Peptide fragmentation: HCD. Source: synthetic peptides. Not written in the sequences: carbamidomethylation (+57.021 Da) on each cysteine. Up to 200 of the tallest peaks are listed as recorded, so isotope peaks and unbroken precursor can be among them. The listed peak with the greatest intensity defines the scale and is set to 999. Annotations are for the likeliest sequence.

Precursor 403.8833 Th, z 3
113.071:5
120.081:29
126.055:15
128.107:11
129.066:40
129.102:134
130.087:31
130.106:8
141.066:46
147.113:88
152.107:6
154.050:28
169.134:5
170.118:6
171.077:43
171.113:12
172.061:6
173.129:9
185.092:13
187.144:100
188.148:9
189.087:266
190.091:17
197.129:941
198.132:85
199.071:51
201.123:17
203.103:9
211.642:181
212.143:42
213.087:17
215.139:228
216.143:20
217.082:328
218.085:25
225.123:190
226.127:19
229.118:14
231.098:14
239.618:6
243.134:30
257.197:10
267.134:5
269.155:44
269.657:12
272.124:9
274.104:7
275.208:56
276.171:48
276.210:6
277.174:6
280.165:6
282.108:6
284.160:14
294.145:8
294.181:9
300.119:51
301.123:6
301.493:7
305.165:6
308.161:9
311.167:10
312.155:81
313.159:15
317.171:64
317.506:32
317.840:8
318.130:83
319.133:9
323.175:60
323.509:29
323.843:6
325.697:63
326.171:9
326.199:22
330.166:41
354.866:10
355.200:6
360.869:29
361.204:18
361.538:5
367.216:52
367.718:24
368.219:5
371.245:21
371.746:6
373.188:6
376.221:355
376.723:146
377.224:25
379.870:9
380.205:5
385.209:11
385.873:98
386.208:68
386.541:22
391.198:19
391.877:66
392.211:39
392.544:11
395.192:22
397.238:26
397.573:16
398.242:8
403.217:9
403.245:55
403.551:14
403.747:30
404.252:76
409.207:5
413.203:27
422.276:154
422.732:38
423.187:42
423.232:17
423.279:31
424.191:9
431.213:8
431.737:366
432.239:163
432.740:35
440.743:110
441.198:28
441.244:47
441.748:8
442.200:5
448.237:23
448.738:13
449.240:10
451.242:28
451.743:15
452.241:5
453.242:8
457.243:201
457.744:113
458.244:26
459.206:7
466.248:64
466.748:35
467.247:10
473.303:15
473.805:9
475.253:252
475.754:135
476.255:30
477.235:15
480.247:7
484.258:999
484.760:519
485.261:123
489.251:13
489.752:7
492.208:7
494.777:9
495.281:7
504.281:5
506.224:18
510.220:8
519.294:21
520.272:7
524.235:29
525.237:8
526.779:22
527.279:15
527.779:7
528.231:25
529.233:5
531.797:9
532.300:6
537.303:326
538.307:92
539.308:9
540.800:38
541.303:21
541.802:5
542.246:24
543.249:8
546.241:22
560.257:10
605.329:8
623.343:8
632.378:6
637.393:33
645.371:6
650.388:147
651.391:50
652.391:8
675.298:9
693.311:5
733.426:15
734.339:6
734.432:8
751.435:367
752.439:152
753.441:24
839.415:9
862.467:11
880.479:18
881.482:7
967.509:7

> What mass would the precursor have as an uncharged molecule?
Mass (neutral) 1208.628 Da, computed as (m/z − 1.00728) × 3.

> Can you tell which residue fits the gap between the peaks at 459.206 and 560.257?
A residue mass of 101.048, that of threonine (T), matches the observed gap of 101.051.

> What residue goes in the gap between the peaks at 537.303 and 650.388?
A difference of 113.085 is observed; it matches leucine or isoleucine (L/I), residue mass 113.084.

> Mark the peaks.
m/z 147.113: y(1) +K
m/z 275.208: y(2) +K
m/z 422.276: y(3) +F
m/z 211.642: y(3)(2+)
m/z 537.303: y(4) +D
m/z 269.155: y(4)(2+)
m/z 650.388: y(5) +L
m/z 325.697: y(5)(2+)
m/z 751.435: y(6) +T
m/z 376.221: y(6)(2+)
m/z 880.479: y(7) +E
m/z 440.743: y(7)(2+)
m/z 967.509: y(8) +S
m/z 484.258: y(8)(2+)
m/z 323.175: y(8)(3+)
m/z 540.800: y(9)(2+) +L
m/z 360.869: y(9)(3+)
m/z 243.134: b(2) +EL
m/z 330.166: b(3) +S
m/z 459.206: b(4) +E
m/z 560.257: b(5) +T
m/z 129.102: y(1)-H2O
m/z 130.087: y(1)-NH3
m/z 257.197: y(2)-H2O
m/z 519.294: y(4)-H2O
m/z 520.272: y(4)-NH3
m/z 632.378: y(5)-H2O
m/z 733.426: y(6)-H2O
m/z 367.216: y(6)-H2O(2+)
m/z 862.467: y(7)-H2O
m/z 431.737: y(7)-H2O(2+)
m/z 475.253: y(8)-H2O(2+)
m/z 531.797: y(9)-H2O(2+)
m/z 225.123: b(2)-H2O
m/z 312.155: b(3)-H2O
m/z 441.198: b(4)-H2O
m/z 542.246: b(5)-H2O
m/z 215.139: a(2)
m/z 431.213: a(4)
m/z 173.129: internal LS-CO
m/z 189.087: internal SE-CO
m/z 199.071: internal SE-H2O
m/z 201.123: internal LS
m/z 203.103: internal ET-CO
m/z 213.087: internal ET-H2O
m/z 217.082: internal SE
m/z 229.118: internal LD
m/z 231.098: internal ET
m/z 276.171: internal FK
m/z 300.119: internal SET-H2O
m/z 318.130: internal SET
m/z 391.198: internal DFK
m/z 477.235: internal TLDF
m/z 504.281: internal LDFK
m/z 120.081: imm(F)
m/z 130.106: y(1)-H2O M+1
m/z 190.091: internal SE-CO M+1
m/z 212.143: y(3)(2+) M+1
m/z 216.143: a(2) M+1
m/z 218.085: internal SE M+1
m/z 226.127: b(2)-H2O M+1
m/z 269.657: y(4)(2+) M+1
m/z 276.210: y(2) M+1
m/z 277.174: internal FK M+1
m/z 301.123: internal SET-H2O M+1
m/z 313.159: b(3)-H2O M+1
m/z 319.133: internal SET M+1
m/z 323.509: y(8)(3+) M+1
m/z 323.843: y(8)(3+) M+2
m/z 326.199: y(5)(2+) M+1
m/z 361.204: y(9)(3+) M+1
m/z 361.538: y(9)(3+) M+2
m/z 367.718: y(6)-H2O(2+) M+1
m/z 368.219: y(6)-H2O(2+) M+2
m/z 376.723: y(6)(2+) M+1
m/z 377.224: y(6)(2+) M+2
m/z 432.239: y(7)-H2O(2+) M+1
m/z 432.740: y(7)-H2O(2+) M+2
m/z 441.244: y(7)(2+) M+1
m/z 441.748: y(7)(2+) M+2
m/z 442.200: b(4)-H2O M+1
m/z 475.754: y(8)-H2O(2+) M+1
m/z 476.255: y(8)-H2O(2+) M+2
m/z 484.760: y(8)(2+) M+1
m/z 485.261: y(8)(2+) M+2
m/z 532.300: y(9)-H2O(2+) M+1
m/z 538.307: y(4) M+1
m/z 539.308: y(4) M+2
m/z 541.303: y(9)(2+) M+1
m/z 541.802: y(9)(2+) M+2
m/z 543.249: b(5)-H2O M+1
m/z 651.391: y(5) M+1
m/z 652.391: y(5) M+2
m/z 734.432: y(6)-H2O M+1
m/z 752.439: y(6) M+1
m/z 753.441: y(6) M+2
m/z 881.482: y(7) M+1

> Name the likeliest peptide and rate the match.
ELSETLDFKK
Estimated confidence: 0.99